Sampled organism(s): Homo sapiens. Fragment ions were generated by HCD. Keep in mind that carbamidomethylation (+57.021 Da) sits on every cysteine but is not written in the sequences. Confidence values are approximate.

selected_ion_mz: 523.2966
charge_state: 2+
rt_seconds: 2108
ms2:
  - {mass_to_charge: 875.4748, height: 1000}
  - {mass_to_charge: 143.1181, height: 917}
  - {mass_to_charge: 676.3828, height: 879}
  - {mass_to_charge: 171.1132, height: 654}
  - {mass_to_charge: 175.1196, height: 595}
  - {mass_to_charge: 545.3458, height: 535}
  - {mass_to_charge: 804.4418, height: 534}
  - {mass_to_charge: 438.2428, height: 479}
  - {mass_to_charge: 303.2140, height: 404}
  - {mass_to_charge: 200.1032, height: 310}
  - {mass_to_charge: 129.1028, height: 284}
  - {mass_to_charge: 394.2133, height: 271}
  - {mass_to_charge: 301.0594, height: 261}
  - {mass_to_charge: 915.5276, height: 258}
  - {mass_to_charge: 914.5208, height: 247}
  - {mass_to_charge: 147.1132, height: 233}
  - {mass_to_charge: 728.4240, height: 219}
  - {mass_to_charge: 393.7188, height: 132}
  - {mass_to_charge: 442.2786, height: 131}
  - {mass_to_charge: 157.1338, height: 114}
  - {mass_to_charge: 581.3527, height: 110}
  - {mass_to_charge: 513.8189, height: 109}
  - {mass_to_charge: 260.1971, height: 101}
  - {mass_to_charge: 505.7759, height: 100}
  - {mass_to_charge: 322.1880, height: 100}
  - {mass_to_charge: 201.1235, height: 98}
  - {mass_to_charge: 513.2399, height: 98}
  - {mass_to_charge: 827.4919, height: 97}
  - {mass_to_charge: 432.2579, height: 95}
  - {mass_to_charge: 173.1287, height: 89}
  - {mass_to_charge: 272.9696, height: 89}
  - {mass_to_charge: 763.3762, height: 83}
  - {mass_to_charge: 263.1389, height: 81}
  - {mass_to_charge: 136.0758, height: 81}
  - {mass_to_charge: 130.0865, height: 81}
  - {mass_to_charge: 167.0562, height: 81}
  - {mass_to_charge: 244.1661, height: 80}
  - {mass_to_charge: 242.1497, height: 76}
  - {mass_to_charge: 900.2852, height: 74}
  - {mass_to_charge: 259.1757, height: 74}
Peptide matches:
1. [Acetyl]-KAQMIEKR: confident, 99%
Mods: acetylation on the N-terminus; Formula: C44H80N14O13S; Theoretical neutral mass: 1044.5750 Da; Precursor error: +3.5 ppm; Matched intensity: 67%; Backbone bonds with an ion: 7 of 7; Species: Homo sapiens; Order taken from the database: none
Annotation: 143.1181: a1, 171.1132: b1, 175.1196: y1, 200.1032: int AQ, 242.1497: b2, 303.2140: y2, 393.7188: y6-H2O++, 394.2133: y6-NH3++, 432.2579: y3, 438.2428: y7++, 545.3458: y4, 676.3828: y5, 804.4418: y6, 875.4748: y7